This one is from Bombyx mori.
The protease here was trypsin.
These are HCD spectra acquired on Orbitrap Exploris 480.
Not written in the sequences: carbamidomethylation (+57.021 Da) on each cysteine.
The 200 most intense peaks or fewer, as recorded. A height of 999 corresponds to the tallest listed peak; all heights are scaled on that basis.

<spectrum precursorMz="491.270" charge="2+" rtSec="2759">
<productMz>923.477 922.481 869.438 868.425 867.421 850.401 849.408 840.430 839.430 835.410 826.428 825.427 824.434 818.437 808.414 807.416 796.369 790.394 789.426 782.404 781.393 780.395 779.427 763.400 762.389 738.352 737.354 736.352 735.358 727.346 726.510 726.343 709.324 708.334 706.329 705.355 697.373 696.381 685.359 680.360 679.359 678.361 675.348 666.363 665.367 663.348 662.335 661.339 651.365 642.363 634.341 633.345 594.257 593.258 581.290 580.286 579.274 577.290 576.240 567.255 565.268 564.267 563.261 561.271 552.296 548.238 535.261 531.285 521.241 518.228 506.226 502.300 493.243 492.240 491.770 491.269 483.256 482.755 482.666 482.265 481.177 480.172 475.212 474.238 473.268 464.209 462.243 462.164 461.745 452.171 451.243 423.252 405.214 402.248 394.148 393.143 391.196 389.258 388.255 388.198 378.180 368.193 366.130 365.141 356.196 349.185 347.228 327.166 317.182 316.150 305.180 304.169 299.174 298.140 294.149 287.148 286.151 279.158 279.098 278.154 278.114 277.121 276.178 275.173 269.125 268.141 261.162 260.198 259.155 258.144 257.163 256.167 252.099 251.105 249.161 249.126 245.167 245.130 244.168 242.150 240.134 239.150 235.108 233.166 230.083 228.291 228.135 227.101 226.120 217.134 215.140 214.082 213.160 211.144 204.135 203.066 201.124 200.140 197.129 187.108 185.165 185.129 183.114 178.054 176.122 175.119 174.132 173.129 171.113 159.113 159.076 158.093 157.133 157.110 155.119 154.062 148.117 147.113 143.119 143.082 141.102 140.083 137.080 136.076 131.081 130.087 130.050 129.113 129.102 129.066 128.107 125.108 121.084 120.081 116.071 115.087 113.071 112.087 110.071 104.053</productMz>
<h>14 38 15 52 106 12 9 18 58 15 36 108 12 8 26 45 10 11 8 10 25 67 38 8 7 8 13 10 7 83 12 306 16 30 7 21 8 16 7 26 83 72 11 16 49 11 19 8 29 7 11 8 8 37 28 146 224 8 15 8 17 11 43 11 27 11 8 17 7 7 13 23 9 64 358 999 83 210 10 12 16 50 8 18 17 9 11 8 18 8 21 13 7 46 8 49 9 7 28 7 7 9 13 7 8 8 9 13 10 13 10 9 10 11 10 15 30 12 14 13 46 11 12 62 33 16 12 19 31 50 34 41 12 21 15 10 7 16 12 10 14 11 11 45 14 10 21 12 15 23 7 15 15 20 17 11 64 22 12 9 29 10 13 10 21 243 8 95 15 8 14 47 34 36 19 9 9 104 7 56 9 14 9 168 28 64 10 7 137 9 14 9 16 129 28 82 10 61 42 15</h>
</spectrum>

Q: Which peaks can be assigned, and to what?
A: 175.12 -> y1 +R; 402.25 -> y3 +VQ; 531.29 -> y4 +E; 678.36 -> y5 +F; 825.43 -> y6 +F; 451.24 -> b3 +RFF; 580.29 -> b4 +E; 679.36 -> b5 +V; 807.42 -> b6 +Q; 157.11 -> y1-H2O; 158.09 -> y1-NH3; 286.15 -> y2-NH3; 287.15 -> b2-NH3; 563.26 -> b4-NH3; 661.34 -> b5-H2O; 662.34 -> b5-NH3; 790.39 -> b6-NH3; 129.11 -> a1; 423.25 -> a3; 552.30 -> a4; 651.37 -> a5; 779.43 -> a6; 482.27 -> p-H2O^2+; 482.76 -> p-NH3^2+; 491.27 -> p^2+; 112.09 -> immonium R-NH3; 120.08 -> immonium F; 121.08 -> immonium F isotope; 176.12 -> y1 isotope; 483.26 -> p-NH3^2+ isotope; 491.77 -> p^2+ isotope; 564.27 -> b4-NH3 isotope; 581.29 -> b4 isotope; 680.36 -> b5 isotope; 808.41 -> b6 isotope; 826.43 -> y6 isotope

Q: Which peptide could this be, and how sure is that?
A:
#1 RFFEVQR (prob. 0.90)

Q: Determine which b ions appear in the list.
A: b3, b4, b5 and b6.

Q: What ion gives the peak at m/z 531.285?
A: That's y4 at m/z 531.285, in other words the last 4 residues (EVQR), charge 1+.

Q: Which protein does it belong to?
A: GOLD domain-containing protein (101737070, A0A8R1WLI1), residues 196 to 202.